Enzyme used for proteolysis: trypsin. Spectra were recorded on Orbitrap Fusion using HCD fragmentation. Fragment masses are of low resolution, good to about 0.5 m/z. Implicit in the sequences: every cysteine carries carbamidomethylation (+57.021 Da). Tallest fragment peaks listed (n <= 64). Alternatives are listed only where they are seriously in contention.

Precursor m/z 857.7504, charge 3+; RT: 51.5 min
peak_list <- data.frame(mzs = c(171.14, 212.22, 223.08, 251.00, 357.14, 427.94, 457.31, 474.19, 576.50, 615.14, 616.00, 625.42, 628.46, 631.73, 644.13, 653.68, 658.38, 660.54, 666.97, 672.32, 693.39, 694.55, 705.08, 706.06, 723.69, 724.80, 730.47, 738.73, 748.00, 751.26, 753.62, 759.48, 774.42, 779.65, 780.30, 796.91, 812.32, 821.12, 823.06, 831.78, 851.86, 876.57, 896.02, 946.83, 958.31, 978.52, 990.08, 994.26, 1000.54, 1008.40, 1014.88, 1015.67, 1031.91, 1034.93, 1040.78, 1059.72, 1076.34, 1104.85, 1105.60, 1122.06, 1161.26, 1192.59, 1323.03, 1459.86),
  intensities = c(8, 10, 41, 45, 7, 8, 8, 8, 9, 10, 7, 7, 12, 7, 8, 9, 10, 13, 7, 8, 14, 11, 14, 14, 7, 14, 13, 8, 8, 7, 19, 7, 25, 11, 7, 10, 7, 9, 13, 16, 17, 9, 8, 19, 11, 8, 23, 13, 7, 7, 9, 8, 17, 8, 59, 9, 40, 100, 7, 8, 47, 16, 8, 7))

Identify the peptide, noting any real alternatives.
SYLGATSTERPGAQHMLNAEYFK (99%)

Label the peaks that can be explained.
1104.85: y20++
1040.78: y18++
1161.26: y21++
251.00: b2
223.08: a2
1076.34: y19++
774.42: y21+++
990.08: y17++
753.62: y13++
946.83: y16++
851.86: prec-H2O+++
831.78: y14++
706.06: b20+++
705.08: y12++
660.54: y17+++
958.31: b18++
896.02: y15++
474.19: b5-H2O
457.31: y3

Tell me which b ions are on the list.
b2, b18 and b20.

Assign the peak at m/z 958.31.
The peak at m/z 958.31 is b18++: the first 18 residues (SYLGATSTERPGAQHMLN), charge 2+.

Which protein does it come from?
Putative pyruvate, phosphate dikinase regulatory protein (BK022_14095, A0A1S1P4X5), residues 100 to 122.

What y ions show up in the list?
y3, y12, y13, y14, y15, y16, y17, y18, y19, y20 and y21.